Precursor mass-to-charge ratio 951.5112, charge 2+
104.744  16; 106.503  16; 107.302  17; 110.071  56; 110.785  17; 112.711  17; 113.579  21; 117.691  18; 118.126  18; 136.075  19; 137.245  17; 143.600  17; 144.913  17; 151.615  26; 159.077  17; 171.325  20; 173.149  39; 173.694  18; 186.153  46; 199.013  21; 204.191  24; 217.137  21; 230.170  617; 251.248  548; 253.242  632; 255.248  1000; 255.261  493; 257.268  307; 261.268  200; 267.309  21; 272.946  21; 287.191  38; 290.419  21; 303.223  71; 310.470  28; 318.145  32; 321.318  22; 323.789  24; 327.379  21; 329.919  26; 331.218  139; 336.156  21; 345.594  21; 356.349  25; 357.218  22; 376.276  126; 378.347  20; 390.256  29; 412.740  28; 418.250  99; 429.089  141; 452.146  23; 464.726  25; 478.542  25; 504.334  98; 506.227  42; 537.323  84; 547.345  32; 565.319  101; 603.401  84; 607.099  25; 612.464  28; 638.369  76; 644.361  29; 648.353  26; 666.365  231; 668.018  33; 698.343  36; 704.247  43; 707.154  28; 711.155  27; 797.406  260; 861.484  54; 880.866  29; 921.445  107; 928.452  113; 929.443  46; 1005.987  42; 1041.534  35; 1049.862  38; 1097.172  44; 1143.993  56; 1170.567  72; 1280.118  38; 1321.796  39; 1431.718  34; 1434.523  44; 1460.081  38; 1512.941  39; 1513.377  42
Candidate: (tmt)-TSFTMMIEEVQK(tmt)
ID confidence: very strong
Modified residues: a TMT 6/10/11-plex tag on the N-terminus and a TMT 6/10/11-plex tag on K12
From protein: Isochorismatase domain containing 2 (A0A3Q2FC95)
Organism: Cyprinodon variegatus
Measured neutral mass: 1901.008 Da
Residues the ladder does not order: none
Peaks accounted for:
376.276: y1
504.334: y2
603.401: y3
861.484: y5
331.218: b1
418.250: b2
565.319: b3
666.365: b4
797.406: b5
928.452: b6
1041.534: b7
1170.567: b8
648.353: b4-H2O
303.223: a1
390.256: a2
537.323: a3
638.369: a4
318.145: internal-SFT-H2O
336.156: internal-SFT
230.170: intact tag

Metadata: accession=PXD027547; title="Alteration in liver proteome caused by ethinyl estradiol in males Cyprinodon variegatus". The sample originates from Cyprinodon variegatus. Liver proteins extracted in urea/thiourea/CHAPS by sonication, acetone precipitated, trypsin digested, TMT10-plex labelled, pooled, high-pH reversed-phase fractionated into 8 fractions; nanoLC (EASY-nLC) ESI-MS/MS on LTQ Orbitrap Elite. Recorded for this sample: run type: fraction series; material: liver; sex: male; TMT mix: 5 ethinyl estradiol 100 ng/L pools and 5 solvent control (DMSO) pools; time: 7 days exposure. The proteins had been digested by trypsin. MS used: LTQ Orbitrap Elite.